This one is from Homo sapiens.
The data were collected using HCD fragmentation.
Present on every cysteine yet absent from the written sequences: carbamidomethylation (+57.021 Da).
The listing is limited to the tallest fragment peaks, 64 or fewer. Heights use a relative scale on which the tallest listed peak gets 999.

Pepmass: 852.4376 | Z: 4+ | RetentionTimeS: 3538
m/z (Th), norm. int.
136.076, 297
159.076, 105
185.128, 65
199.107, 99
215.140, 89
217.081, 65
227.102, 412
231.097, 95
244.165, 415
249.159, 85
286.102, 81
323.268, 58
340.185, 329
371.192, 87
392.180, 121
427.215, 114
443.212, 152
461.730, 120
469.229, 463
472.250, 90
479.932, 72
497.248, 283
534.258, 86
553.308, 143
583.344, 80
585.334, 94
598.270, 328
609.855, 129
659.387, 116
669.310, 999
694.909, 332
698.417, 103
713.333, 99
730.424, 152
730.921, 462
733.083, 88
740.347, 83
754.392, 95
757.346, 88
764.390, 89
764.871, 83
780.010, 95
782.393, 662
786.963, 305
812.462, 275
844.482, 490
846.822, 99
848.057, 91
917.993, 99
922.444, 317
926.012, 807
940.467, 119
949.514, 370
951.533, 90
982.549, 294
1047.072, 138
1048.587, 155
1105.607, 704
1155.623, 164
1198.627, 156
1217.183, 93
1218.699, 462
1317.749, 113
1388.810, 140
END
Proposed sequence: PELEEALASASDTELYDLAAVLGVHNLLNNPK
Reliability: very high, 99%
Explained intensity: 80% | Bond coverage: 25 of 31 | Organism: Homo sapiens | Observed mass: 3405.721 Da | Residues the ladder does not order: P1-E2, A8-S9, S11-T13, P31-K32
Identified fragments:
| m/z | ion |
|---|---|
| 136.076 | imm Y |
| 159.076 | internal-AS |
| 185.128 | internal-AL |
| 199.107 | a(2)+ |
| 217.081 | internal-DT |
| 227.102 | b(2)+ |
| 231.097 | internal-TE |
| 244.165 | y(2)+ |
| 340.185 | b(3)+ |
| 371.192 | internal-DLAA |
| 392.180 | internal-LYD |
| 443.212 | internal-LEEA |
| 469.229 | b(4)+ |
| 472.250 | y(4)+ |
| 553.308 | y(10)++ |
| 585.334 | y(5)+ |
| 598.270 | b(5)+ |
| 609.855 | y(11)++ |
| 659.387 | y(12)++ |
| 669.310 | b(6)+ |
| 694.909 | y(13)++ |
| 698.417 | y(6)+ |
| 730.424 | y(14)++ |
| 754.392 | a(7)+ |
| 764.390 | b(7)-H2O+ |
| 782.393 | b(7)+ |
| 786.963 | y(15)++ |
| 812.462 | y(7)+ |
| 844.482 | y(16)++ |
| 922.444 | b(9)-H2O+ |
| 926.012 | y(17)++ |
| 940.467 | b(9)+ |
| 949.514 | y(8)+ |
| 982.549 | y(18)++ |
| 1047.072 | y(19)++ |
| 1048.587 | y(9)+ |
| 1105.607 | y(10)+ |
| 1198.627 | y(22)++ |
| 1218.699 | y(11)+ |
| 1317.749 | y(12)+ |
| 1388.810 | y(13)+ |